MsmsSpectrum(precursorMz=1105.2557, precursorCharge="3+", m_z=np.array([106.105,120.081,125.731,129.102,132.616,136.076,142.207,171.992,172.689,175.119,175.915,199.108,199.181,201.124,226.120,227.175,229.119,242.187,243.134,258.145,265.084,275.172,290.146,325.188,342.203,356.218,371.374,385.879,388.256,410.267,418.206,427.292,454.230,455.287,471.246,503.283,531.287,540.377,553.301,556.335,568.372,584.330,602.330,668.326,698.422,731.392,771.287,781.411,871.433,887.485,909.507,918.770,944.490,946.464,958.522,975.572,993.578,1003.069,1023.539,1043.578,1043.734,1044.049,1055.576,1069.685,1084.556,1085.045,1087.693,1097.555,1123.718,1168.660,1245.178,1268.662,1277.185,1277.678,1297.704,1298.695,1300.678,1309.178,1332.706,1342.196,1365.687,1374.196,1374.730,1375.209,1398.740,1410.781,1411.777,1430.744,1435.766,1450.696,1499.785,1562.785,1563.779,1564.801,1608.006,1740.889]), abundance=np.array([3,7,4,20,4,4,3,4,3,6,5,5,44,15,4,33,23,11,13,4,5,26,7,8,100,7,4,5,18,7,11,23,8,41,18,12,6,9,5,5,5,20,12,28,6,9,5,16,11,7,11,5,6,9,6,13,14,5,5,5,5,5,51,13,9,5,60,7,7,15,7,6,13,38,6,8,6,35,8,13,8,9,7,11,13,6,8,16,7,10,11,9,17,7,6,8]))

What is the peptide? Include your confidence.
LIDILEPTSALM(ox)DSLM(ox)KLELPAGVEVDIKQ
Probability correct: 99%
Other candidates: none found

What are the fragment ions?
internal-PT 199.108
a2 199.181
internal-SL 201.124
internal-PAG 226.120
b2 227.175
internal-ID 229.119
internal-KL 242.187
internal-LE 243.134
y2-17 258.145
y2 275.172
internal-PAGV 325.188
b3 342.203
internal-ILE 356.218
y3 388.256
a4 427.292
internal-PAGVE 454.230
b4 455.287
y9-17^2+ 471.246
y4 503.283
a5 540.377
internal-PAGVEV 553.301
b5 568.372
y6 731.392
y8 887.485
y9 958.522
y10 1055.576
y11 1168.660
y24-64^2+ 1277.185
y24-64^2+ 13C 1277.678
y12 1297.704
y12 13C 1298.695
y24^2+ 1309.178
y13 1410.781
y13 13C 1411.777

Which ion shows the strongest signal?
The identity of the m/z 342.203 peak is b3: the first 3 residues (LID), charge 1+.